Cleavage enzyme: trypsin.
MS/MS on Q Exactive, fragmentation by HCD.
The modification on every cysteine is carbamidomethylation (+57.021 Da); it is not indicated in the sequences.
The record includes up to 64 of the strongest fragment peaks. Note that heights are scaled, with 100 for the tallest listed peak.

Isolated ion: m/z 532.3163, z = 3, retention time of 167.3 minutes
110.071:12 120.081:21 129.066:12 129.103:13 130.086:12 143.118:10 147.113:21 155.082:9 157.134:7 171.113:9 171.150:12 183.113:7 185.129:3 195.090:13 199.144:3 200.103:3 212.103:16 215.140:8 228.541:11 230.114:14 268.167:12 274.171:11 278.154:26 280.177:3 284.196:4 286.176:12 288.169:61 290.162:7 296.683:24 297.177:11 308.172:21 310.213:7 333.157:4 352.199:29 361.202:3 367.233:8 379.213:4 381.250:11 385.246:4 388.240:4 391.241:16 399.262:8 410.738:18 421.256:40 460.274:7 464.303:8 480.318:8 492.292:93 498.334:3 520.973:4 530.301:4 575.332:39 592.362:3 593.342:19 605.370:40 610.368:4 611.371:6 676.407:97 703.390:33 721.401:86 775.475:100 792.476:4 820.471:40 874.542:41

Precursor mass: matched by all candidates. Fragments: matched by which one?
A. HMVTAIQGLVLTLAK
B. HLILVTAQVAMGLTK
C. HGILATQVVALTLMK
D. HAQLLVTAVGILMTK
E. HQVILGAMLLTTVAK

Choice C, HGILATQVVALTLMK.

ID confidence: very high
Labelled peaks: 110.071 -> imm. H, 129.103 -> y1-H2O, 130.086 -> y1-NH3, 143.118 -> int. GI-CO, 147.113 -> y1, 157.134 -> int. LA-CO, 171.113 -> int. GI, 171.150 -> int. VV-CO, 185.129 -> int. LA, 195.090 -> b2, 199.144 -> int. VV, 212.103 -> int. TQ-H2O, 215.140 -> int. LT, 230.114 -> int. TQ, 268.167 -> int. LAT-H2O, 278.154 -> y2, 280.177 -> a3, 284.196 -> int. GIL, 286.176 -> int. LAT, 288.169 -> b6-H2O++, 290.162 -> b3-H2O, 297.177 -> b6++, 308.172 -> b3, 352.199 -> b7-H2O++, 361.202 -> b7++, 385.246 -> int. VALT, 388.240 -> y7++, 391.241 -> y3, 399.262 -> int. ILAT, 410.738 -> b8++, 421.256 -> b4, 460.274 -> b9++, 492.292 -> b5, 575.332 -> b6-H2O, 593.342 -> b6, 605.370 -> y5, 676.407 -> y6, 703.390 -> b7-H2O, 721.401 -> b7, 775.475 -> y7, 792.476 -> a8, 820.471 -> b8, 874.542 -> y8